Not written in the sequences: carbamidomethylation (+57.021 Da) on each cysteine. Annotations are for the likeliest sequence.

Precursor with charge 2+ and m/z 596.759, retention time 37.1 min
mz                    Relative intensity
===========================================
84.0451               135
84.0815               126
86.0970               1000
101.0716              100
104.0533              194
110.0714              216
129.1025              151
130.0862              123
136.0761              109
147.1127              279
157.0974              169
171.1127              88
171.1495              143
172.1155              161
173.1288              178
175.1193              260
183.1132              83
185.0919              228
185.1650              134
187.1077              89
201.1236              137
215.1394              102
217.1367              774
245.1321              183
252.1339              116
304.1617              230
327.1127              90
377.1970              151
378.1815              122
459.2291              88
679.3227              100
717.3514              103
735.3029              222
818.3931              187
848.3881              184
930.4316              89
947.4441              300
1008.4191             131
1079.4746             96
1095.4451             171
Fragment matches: 84.0451 (imm. E-H2O); 86.0970 (imm. L/I); 104.0533 (imm. M); 157.0974 (a2); 175.1193 (y1); 185.0919 (b2); 327.1127 (b3-H2O); 377.1970 (y3); 735.3029 (y6); 848.3881 (y7); 1008.4191 (y8); 1095.4451 (y9)
First choice: PSCLNEDAMR
Reliability: 0.99
Theoretical neutral mass: 1191.5012 Da
Matched intensity: 39%
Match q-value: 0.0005
Source protein: UPF0461 protein C5orf24 homolog (Q80X32)
Species: Mus musculus
Residues the ladder does not order: N5-D7, A8-M9

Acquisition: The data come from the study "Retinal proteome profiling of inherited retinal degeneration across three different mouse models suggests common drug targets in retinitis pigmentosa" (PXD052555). The sample under study is from Mus musculus. Sample conditions: material: retina; genotype: wild type; health: healthy; time: postnatal day 38; setting: dark rearing to postnatal day 28, then cyclic light rearing for 9 days; sex: female. Proteins were proteolysed with trypsin. Spectra were acquired by HCD fragmentation; the instrument was Q Exactive.